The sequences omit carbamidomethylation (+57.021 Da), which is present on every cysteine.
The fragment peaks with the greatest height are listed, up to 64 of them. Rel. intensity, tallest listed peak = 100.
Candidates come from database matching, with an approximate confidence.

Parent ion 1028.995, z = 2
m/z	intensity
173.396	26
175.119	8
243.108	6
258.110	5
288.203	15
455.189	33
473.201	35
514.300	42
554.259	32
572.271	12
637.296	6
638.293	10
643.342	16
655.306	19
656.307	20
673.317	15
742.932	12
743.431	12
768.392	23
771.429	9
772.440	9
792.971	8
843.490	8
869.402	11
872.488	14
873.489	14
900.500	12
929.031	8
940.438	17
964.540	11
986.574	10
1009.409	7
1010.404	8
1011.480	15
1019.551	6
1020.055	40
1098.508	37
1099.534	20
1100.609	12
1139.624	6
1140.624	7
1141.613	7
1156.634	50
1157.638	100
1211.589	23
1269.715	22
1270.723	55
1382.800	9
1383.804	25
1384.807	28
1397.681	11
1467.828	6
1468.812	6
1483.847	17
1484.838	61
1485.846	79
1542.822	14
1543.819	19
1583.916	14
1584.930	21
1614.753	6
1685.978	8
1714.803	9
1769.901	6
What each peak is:
175.119 y1+
869.402 y7+
940.438 y8+
1011.480 y9+
1098.508 y10+
1211.589 y11+
1397.681 y12+
1714.803 y15+
1099.534 b11-H2O+
Suggested sequence: ASLATESWLSAASFQ(deam)ETTR
Match confidence: 0.80
Observed mass: 2055.975 Da

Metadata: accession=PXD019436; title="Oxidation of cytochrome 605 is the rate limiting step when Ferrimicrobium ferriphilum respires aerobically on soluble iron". Material from Ferrimicrobium acidiphilum DSM 19497 was analysed. Recorded for this sample: run type: fraction series; strain: DSM 19497; material: cells; fraction: basic reverse phase fraction 11. Enzyme: trypsin. Instrument and fragmentation method: Orbitrap Fusion, HCD.